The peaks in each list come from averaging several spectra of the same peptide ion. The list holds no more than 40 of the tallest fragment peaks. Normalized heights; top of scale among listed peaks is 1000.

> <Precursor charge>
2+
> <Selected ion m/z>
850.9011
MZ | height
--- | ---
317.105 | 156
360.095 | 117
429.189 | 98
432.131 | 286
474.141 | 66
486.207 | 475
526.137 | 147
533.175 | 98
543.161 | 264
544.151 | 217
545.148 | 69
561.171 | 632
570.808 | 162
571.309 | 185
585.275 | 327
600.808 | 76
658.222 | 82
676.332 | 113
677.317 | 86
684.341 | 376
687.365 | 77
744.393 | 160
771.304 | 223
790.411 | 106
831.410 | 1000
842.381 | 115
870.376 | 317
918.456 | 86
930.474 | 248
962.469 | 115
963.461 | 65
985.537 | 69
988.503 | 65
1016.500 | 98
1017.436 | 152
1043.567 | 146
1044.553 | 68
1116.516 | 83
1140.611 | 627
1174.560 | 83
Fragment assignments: y4 429.189, y5 +G 486.207, y6 +V 585.275, y7 +V 684.341, y8 +F 831.410, y9 +V 930.474, y10 +L 1043.567, y11 +P 1140.611, y11 2+ 570.808, b3 +SND 317.105, b4 +D 432.131, b5 +E 561.171, b6 +P 658.222, b7 +L 771.304, b8 +V 870.376, b9 +F 1017.436, b10 +V 1116.516, b5-H2O 543.161, b5-NH3 544.151, a5 533.175, prec-NH3 2+ 842.381, internal-DDE 360.095, internal-NDDE 474.141, b5-NH3 M+1 545.148, y11 2+ M+1 571.309, y10 M+1 1044.553
Sequence: SNDDEPLVFVVGAMAH
Conf.: near certain, 99%
Chemical formula: C74H113N19O25S
Calculated monoisotopic mass: 1699.7876 Da
Intensity explained: 83%
Bond coverage: 10 of 15

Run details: Taxonomy: Zea mays. Fragmentation mode: CID.